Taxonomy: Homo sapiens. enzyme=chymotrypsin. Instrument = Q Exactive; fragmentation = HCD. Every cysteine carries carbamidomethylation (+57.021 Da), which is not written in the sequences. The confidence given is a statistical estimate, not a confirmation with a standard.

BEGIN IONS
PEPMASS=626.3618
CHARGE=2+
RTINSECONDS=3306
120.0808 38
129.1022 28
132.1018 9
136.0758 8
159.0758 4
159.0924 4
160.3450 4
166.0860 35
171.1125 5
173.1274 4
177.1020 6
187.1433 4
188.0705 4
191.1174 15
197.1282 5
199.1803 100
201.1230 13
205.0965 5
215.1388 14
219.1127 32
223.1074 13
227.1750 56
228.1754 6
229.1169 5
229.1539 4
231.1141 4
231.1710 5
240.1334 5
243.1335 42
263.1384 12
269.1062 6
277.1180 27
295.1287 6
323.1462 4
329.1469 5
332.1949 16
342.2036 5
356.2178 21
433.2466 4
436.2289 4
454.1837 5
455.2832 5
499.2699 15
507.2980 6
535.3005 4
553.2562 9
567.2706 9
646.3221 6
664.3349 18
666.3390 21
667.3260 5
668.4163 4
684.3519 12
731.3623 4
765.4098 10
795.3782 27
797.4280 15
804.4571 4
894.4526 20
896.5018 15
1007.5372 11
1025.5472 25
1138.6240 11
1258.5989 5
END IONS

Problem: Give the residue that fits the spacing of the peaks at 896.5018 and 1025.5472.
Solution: The gap amounts to 129.0454; the matching residue is glutamate (E) at residue mass 129.0426.

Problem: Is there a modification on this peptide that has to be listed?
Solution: None.

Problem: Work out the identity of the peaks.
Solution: y1+ = 132.1018 | y2+ = 231.1710 | y4+ = 499.2699 | y6+ = 684.3519 | y7+ = 797.4280 | y8+ = 896.5018 | y9+ = 1025.5472 | y10+ = 1138.6240 | b2+ = 227.1750 | b3+ = 356.2178 | b4+ = 455.2832 | y6-NH3+ = 667.3260 | y9-H2O+ = 1007.5372 | a2+ = 199.1803 | int NAH = 323.1462 | int LEV = 342.2036 | int INAH = 436.2289 | int NAHM = 454.1837

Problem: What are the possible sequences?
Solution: ILEVINAHMVL [0.99]

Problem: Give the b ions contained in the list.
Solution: b2, b3 and b4.